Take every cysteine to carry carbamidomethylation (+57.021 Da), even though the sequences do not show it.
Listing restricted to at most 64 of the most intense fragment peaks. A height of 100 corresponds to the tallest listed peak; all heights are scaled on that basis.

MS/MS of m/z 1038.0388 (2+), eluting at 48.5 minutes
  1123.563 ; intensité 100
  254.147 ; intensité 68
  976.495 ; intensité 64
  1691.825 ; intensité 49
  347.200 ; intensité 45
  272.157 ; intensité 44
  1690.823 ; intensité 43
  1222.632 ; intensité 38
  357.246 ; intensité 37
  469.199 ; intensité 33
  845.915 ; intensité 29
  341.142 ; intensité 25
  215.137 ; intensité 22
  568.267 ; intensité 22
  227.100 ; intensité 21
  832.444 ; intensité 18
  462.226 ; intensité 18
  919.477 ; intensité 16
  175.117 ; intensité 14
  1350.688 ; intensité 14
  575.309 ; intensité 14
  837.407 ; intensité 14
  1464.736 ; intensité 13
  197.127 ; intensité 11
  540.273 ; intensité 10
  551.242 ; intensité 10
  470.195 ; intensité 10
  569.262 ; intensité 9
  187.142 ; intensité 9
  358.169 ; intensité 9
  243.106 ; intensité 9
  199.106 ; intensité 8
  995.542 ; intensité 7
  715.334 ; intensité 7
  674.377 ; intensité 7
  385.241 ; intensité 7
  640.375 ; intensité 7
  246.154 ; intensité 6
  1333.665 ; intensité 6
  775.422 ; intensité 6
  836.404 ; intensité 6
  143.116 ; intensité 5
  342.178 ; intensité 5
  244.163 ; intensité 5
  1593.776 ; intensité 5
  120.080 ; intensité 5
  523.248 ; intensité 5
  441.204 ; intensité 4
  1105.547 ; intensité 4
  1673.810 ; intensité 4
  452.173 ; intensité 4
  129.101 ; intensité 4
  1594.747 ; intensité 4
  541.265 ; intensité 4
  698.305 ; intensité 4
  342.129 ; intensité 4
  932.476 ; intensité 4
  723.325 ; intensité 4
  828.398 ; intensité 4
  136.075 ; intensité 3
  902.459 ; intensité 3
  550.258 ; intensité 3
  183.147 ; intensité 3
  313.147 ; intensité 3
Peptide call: ITGLPDNQIFGSGTVLDTAR
Chance of being right: 0.75
Other candidates: ITGLPDQNIFGSGTVLDTAR (confidence 0.25)
Two adjacent residues could be the other way round.
Peak labels (top candidate):
F immonium	120.080
y(1)	175.117
a(2)	187.142
b(2)-H2O	197.127
b(2)	215.137
int NQ	243.106
a(3)	244.163
y(2)	246.154
b(3)-H2O	254.147
b(3)	272.157
y(3)	347.200
a(4)	357.246
b(4)	385.241
y(4)	462.226
int PDNQI	568.267
y(5)	575.309
y(6)	674.377
int PDNQIF	715.334
y(7)	775.422
y(8)	832.444
y(16)-NH3(2+)	837.407
y(16)(2+)	845.915
y(17)(2+)	902.459
y(9)	919.477
y(10)	976.495
y(11)-H2O	1105.547
y(11)	1123.563
y(15)	1593.776
y(16)-NH3	1673.810
y(16)	1690.823
y(16) iso1	1691.825

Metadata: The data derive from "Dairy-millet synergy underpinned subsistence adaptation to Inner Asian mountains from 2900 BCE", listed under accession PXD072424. Conditions of this sample: organism: Homo sapiens; material: dental calculus; extract: EDTA demineralization, FASP tryptic digest. Digestion of the proteins employed trypsin. MS used: Q Exactive HF.